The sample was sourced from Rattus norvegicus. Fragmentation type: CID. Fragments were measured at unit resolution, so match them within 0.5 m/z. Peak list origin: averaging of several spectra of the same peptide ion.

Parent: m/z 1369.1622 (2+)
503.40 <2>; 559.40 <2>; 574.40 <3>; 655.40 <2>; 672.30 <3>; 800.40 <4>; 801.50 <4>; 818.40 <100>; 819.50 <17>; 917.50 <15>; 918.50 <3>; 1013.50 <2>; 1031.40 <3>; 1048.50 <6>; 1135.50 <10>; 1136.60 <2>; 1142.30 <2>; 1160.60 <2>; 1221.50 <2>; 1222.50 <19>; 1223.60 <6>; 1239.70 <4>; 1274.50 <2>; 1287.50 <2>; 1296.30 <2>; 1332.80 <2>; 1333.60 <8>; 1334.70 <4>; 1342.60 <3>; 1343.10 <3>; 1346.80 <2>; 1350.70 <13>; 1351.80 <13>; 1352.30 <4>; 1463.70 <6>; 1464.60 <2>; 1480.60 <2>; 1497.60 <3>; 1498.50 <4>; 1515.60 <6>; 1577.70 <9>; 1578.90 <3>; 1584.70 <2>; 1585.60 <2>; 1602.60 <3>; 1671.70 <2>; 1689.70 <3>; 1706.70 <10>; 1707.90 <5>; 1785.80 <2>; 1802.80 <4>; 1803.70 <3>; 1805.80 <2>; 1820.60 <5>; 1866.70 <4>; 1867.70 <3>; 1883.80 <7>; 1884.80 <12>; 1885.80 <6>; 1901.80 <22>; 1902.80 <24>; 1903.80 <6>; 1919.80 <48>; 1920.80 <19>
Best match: MQTTIQDNVENLQSSMVPFANELK
Posterior probability: 0.99
Mods: none; Molecular formula: C116H189N31O41S2; Monoisotopic mass: 2736.3099 Da; Cleavages seen: 13 of 23
Labelled peaks:
503.40 y4
574.40 y5
818.40 y7
819.50 y7 M+1
917.50 y8
918.50 y8 M+1
1048.50 y9
1135.50 y10
1136.60 y10 M+1
1222.50 y11
1223.60 y11 M+1
1239.70 y22^2+
1274.50 b11
1333.60 y12-NH3
1334.70 y12-NH3 M+1
1350.70 y12
1351.80 y12 M+1
1463.70 y13
1464.60 y13 M+1
1497.60 b13-H2O
1515.60 b13
1577.70 y14
1584.70 b14-H2O
1585.60 b14-NH3
1602.60 b14
1671.70 b15-H2O
1706.70 y15
1802.80 b16-H2O
1805.80 y16
1820.60 b16
1901.80 b17-H2O
1919.80 y17 or b17